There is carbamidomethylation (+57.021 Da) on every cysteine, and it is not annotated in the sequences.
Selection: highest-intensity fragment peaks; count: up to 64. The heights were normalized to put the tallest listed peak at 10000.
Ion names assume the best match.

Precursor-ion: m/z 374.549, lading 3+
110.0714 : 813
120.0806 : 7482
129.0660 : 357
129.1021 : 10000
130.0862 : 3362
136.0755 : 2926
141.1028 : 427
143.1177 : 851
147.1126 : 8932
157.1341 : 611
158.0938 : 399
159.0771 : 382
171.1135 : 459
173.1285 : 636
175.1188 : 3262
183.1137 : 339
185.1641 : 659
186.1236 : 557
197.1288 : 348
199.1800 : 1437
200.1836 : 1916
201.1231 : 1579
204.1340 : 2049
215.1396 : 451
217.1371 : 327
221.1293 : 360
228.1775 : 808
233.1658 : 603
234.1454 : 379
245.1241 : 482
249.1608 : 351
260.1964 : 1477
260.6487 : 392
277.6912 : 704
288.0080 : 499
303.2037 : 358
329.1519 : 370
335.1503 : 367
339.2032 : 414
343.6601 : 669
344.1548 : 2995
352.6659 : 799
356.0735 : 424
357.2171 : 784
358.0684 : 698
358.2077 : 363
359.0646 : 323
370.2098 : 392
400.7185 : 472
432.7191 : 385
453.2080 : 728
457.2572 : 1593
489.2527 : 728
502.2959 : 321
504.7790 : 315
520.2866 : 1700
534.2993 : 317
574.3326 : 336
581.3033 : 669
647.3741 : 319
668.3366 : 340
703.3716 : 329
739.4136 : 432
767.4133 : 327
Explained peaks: 175.1188 [y1], 453.2080 [y3], 581.3033 [y4], 504.7790 [y8++], 357.2171 [b3], 158.0938 [y1-NH3], 339.2032 [b3-H2O], 136.0755 [imm. Y]
Leading candidate: LKDALKYDR
Assignment confidence: strong, 90%
Mods: none; Molecular formula: C50H84N14O15; Monoisotopic mass: 1120.6241 Da; Bonds covered: 5 of 8; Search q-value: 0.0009; Observed mass: 1120.625 Da; Order not fixed by the main ion series: K2-D3, A4-L5, Y7-D8

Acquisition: Experimental condition: organism: human gut metagenome; material: feces (ex vivo cultured gut microbiota). The protease here was trypsin. The instrument in this experiment was Orbitrap Exploris 480; ions were fragmented by HCD.